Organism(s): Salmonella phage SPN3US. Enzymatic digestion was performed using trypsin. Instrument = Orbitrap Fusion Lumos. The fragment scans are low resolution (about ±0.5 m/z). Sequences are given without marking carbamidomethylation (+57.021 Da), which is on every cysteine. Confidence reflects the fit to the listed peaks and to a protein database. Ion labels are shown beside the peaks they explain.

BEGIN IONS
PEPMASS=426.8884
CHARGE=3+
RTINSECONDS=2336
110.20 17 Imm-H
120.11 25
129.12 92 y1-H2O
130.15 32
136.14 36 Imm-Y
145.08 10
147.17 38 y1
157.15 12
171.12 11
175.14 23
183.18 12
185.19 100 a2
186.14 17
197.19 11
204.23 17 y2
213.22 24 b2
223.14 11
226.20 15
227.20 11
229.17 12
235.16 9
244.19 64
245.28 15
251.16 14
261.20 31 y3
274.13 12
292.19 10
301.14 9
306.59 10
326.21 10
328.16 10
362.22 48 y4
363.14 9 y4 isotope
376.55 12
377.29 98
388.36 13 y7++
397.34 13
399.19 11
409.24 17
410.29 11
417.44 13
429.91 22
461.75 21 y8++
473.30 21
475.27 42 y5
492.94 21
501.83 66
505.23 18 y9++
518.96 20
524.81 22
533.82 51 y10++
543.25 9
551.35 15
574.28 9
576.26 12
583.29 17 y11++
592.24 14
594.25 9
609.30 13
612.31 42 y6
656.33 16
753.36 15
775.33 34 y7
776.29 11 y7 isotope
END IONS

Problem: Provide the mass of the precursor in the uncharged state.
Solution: Taking the proton mass 1.00728 off the m/z and then multiplying by 3 gives 1277.643 Da.

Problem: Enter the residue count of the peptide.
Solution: Length: 12 residues.

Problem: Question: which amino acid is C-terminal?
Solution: K (lysine).

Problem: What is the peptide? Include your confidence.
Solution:
1) IVGSM(ox)YHLTGGK: 0.99

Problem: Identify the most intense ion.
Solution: m/z 185.19: a2, the first 2 residues (IV), charge 1+, minus CO.

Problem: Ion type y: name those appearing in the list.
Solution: y1, y2, y3, y4, y5, y6, y7, y8, y9, y10 and y11.

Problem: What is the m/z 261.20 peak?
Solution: The ion observed at m/z 261.20 is y3. It represents the last 3 residues (GGK), charge 1+.